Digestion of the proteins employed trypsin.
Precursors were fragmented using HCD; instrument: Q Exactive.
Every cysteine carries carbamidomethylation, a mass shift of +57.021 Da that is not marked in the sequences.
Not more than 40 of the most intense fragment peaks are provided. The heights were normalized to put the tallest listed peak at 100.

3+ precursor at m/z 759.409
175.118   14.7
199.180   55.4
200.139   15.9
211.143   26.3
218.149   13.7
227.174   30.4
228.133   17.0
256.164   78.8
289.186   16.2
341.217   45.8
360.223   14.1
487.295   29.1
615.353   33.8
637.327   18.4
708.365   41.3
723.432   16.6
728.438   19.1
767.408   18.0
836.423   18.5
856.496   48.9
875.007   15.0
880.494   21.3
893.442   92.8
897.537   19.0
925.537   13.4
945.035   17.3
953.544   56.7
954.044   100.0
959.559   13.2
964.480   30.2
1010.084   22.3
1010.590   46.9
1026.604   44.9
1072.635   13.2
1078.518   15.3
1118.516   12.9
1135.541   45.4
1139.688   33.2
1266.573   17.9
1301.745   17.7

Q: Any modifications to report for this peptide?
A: The answer is no.

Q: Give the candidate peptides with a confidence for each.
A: IINITSVVGLMGNAGQANYAAAK
Assignment confidence: 99%

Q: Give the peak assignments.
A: 199.180 -> a_2, 200.139 -> y_2-H2O, 218.149 -> y_2, 227.174 -> b_2, 228.133 -> int IN, 256.164 -> int VVG, 289.186 -> y_3, 341.217 -> b_3, 360.223 -> y_4, 637.327 -> y_6, 708.365 -> y_7, 723.432 -> b_7-H2O, 836.423 -> y_8, 893.442 -> y_9, 897.537 -> b_9, 964.480 -> y_10, 1078.518 -> y_11, 1118.516 -> y_12-NH3, 1135.541 -> y_12, 1266.573 -> y_13

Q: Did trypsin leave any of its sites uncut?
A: The peptide contains none.

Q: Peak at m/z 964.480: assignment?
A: mz=964.480; ion=y_10; description=the last 10 residues (AGQANYAAAK), charge 1+